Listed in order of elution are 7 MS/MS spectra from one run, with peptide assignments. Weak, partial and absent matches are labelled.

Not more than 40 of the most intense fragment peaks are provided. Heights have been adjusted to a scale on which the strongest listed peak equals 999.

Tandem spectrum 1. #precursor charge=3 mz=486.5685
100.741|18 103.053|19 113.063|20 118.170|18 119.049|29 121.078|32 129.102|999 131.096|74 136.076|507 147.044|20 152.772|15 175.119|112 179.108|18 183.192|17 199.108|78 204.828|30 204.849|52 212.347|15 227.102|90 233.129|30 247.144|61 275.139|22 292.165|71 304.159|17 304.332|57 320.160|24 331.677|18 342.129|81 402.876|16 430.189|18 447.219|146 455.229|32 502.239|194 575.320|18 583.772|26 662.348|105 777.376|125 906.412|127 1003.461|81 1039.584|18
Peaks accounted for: 175.119 -> y1 +R | 304.159 -> y2 +E | 447.219 -> y3 +E(+14.02) | 575.320 -> y4 +K | 662.348 -> y5 +S | 331.677 -> y5^2 | 777.376 -> y6 +D | 906.412 -> y7 +E | 1003.461 -> y8 +P | 502.239 -> y8^2 | 583.772 -> y9^2 +Y | 292.165 -> b2 +YK | 455.229 -> b3 +Y | 430.189 -> y3-NH3 | 275.139 -> b2-NH3 | 199.108 -> PE-CO internal | 227.102 -> PE internal | 342.129 -> PED internal | 136.076 -> Imm-Y
Peptide: YKYPEDSKE(+14.02)ER
P(correct): 80%
Close rivals: YKYPEDSKEE(+14.02)R, 10%
Positional isomers that this scan does not fully resolve.
Species: Anopheles gambiae

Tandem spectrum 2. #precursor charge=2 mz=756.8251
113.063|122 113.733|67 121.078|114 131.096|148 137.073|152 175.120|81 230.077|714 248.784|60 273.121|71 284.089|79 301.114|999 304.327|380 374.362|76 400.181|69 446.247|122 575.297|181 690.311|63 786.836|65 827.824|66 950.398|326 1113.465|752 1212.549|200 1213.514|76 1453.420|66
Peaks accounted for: 175.120 -> y1 +R | 575.297 -> y4 +E(+14.02)AW | 690.311 -> y5 +D | 950.398 -> y7 +ME | 1113.465 -> y8 +Y | 1212.549 -> y9 +V | 230.077 -> b2 +ND | 301.114 -> b3 +A | 400.181 -> b4 +V | 284.089 -> b3-NH3 | 273.121 -> a3
Peptide: NDAVYMEDE(+14.02)AWR
P(correct): 75%
Close rivals: NDAVYMEDEAWR(+14.02), 10%
Positional isomers that this scan does not fully resolve.

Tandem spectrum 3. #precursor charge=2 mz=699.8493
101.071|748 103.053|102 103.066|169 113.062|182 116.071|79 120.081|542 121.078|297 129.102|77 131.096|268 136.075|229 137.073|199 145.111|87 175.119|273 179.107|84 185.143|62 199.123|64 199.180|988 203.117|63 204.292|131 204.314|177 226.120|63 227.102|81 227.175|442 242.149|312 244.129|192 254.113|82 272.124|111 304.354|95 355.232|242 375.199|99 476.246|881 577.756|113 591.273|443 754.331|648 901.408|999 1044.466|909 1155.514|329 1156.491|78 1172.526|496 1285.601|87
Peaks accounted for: 175.119 -> y1 +R | 375.199 -> y3 +GE(+14.02) | 476.246 -> y4 +T | 591.273 -> y5 +D | 754.331 -> y6 +Y | 901.408 -> y7 +F | 1044.466 -> y8 +E(+14.02) | 1172.526 -> y9 +Q | 1285.601 -> y10 +L | 227.175 -> b2 +IL | 355.232 -> b3 +Q | 577.756 -> y9-H2O^2 | 199.180 -> a2 | 242.149 -> LQ internal | 244.129 -> QE(+14.02)-CO internal | 254.113 -> QE(+14.02)-H2O internal | 272.124 -> QE(+14.02) internal | 101.071 -> Imm-Q | 120.081 -> Imm-F | 136.075 -> Imm-Y
Peptide: ILQE(+14.02)FYDTGE(+14.02)R
P(correct): 90%
Chemical formula: C63H95N15O21; Bond coverage: 9 of 10; Species: Anopheles gambiae

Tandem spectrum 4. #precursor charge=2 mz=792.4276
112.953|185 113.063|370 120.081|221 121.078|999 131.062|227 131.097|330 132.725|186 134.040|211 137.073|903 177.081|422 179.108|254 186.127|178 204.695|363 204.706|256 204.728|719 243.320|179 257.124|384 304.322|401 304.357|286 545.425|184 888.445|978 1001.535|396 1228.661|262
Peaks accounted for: 888.445 -> y7 | 1001.535 -> y8 +L | 1228.661 -> y10 +NI | 257.124 -> b3 +AAN
Peptide: AANVNILPLE(+14.02)EC(+57.02)VK
P(correct): 20%
Close rivals: AANVNILPLEE(+14.02)C(+57.02)VK, 20%
Positional isomers that this scan does not fully resolve.

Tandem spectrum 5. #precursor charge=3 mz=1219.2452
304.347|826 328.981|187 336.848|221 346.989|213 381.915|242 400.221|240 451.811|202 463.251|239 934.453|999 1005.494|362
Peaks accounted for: 463.251 -> y5 | 934.453 -> y9 | 1005.494 -> y10 +A | 400.221 -> b5
Peptide: ALSGALNTADGTGVLQGNWSNNYEGGTAPTSWTGSAK selected as M+2
P(correct): 60%

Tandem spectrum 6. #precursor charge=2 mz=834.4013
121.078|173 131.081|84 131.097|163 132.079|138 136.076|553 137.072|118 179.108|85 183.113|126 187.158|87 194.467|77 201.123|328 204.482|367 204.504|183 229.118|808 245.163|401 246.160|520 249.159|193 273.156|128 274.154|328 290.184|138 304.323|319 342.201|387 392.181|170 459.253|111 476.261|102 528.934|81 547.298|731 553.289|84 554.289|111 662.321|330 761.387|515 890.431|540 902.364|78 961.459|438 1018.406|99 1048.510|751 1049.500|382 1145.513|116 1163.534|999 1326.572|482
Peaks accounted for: 290.184 -> y2 +TR(+14.02) | 476.261 -> y3 +W | 547.298 -> y4 +A | 662.321 -> y5 +D | 761.387 -> y6 +V | 890.431 -> y7 +E | 961.459 -> y8 +A | 1048.510 -> y9 +S | 1163.534 -> y10 +D | 1326.572 -> y11 +Y | 229.118 -> b2 +LD | 342.201 -> b3 +L | 273.156 -> y2-NH3 | 1145.513 -> y10-H2O | 201.123 -> a2 | 392.181 -> DLY internal | 136.076 -> Imm-Y
Peptide: LDLYDSAEVDAWTR(+14.02)
P(correct): 90%
Chemical formula: C74H110N18O26; Bond coverage: 11 of 13

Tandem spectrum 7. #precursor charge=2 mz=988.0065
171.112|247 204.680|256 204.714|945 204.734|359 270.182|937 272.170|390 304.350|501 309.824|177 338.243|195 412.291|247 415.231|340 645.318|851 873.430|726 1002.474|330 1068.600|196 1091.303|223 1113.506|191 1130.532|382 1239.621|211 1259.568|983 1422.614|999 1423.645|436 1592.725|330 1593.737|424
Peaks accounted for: 272.170 -> y2 +PR | 415.231 -> y3 +E(+14.02) | 645.318 -> y5 +TE | 873.430 -> y7 +ID | 1002.474 -> y8 +E | 1130.532 -> y9 +Q | 1259.568 -> y10 +E | 1422.614 -> y11 +Y | 1592.725 -> y13 +GL | 171.112 -> b2 +GL | 270.182 -> b3 +V | 1113.506 -> y9-NH3 | 1593.737 -> y13 13C
Peptide: GLVLGLYEQEIDTEE(+14.02)PR
P(correct): 85%
Chemical formula: C87H139N21O31; Bond coverage: 11 of 16

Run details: The sample analysed here came from Anopheles gambiae str. PEST. Sample details: material: female atrium (lower reproductive tract); treatment: mated to unlabelled male; time: 24 hours post-mating; extract: pellet (insoluble fraction). Digestion protease: trypsin. Instrument: Q Exactive HF, HCD.